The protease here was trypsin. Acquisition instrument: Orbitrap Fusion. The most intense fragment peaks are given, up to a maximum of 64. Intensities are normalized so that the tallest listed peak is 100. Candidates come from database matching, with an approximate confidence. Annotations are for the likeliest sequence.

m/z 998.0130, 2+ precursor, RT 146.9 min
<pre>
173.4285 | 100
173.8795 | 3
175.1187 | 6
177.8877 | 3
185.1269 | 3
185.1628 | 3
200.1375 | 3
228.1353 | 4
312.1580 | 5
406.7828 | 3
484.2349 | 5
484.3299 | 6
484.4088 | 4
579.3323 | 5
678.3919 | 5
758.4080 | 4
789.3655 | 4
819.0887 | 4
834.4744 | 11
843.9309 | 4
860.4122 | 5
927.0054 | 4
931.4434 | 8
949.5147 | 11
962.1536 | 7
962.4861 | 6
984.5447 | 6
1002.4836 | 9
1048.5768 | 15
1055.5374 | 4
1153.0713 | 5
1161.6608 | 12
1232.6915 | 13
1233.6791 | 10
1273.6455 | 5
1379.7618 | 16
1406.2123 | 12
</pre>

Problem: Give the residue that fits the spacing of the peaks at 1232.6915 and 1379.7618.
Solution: The gap comes to 147.0703. The residue that fits is phenylalanine (F), residue mass 147.0684.

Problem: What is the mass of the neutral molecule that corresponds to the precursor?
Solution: (m/z − 1.00728) × 2 = 1994.011 Da.

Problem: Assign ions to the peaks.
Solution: y1 175.1187 | y4 579.3323 | y5 678.3919 | y7 834.4744 | y8 949.5147 | y9 1048.5768 | y10 1161.6608 | y11 1232.6915 | y12 1379.7618

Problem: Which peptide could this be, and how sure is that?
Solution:
#1 GNDDTLFALVDGVVKFER | 99%